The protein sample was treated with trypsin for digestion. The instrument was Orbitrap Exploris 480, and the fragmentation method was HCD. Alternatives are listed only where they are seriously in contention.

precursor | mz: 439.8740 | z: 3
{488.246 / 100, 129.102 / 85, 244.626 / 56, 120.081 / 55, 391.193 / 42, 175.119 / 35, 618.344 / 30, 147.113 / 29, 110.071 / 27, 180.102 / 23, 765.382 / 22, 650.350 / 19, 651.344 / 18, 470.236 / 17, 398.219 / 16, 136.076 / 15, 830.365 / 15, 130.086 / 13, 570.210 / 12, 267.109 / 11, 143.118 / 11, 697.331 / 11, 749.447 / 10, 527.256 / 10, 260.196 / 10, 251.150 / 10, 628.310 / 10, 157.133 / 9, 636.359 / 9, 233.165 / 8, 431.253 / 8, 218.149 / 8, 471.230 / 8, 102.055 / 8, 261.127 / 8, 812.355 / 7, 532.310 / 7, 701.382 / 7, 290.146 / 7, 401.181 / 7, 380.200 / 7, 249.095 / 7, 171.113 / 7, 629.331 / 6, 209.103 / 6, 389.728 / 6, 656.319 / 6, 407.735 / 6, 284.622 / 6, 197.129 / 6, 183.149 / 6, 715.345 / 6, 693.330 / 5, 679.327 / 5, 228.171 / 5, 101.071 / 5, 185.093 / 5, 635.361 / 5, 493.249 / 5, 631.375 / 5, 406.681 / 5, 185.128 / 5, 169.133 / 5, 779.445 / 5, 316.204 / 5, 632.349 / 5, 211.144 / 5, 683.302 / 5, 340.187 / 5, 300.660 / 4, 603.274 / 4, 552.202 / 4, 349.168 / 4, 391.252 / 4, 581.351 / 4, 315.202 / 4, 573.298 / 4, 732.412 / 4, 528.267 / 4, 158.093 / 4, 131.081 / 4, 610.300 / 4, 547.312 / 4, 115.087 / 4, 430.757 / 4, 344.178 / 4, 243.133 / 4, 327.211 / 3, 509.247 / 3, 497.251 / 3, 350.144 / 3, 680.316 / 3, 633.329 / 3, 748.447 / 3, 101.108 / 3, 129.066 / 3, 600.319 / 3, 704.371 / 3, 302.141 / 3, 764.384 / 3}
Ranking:
1) FLHETSDPTDR, confident
Mods: none; Calculated monoisotopic mass: 1316.5997 Da; Mass error: +0.4 ppm; Matched intensity: 44%; Backbone bonds with an ion: 8 of 10; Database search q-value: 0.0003; Precursor neutral mass: 1316.600 Da; Order taken from the database: F1-H3
Fragment ions: 102.055 [imm E]; 110.071 [imm H]; 120.081 [imm F]; 158.093 [y1-NH3]; 175.119 [y1]; 233.165 [a2]; 244.626 [y4(2+)]; 251.150 [internal-LH]; 267.109 [internal-HE]; 290.146 [y2]; 302.141 [y5(2+)]; 349.168 [b6-H2O(2+)]; 391.193 [y3]; 398.219 [b3]; 406.681 [b7-H2O(2+)]; 470.236 [y4-H2O]; 488.246 [y4]; 509.247 [b4-H2O]; 527.256 [b4]; 603.274 [y5]; 610.300 [b5-H2O]; 628.310 [b5]; 697.331 [b6-H2O]; 715.345 [b6]; 812.355 [b7-H2O]; 830.365 [b7]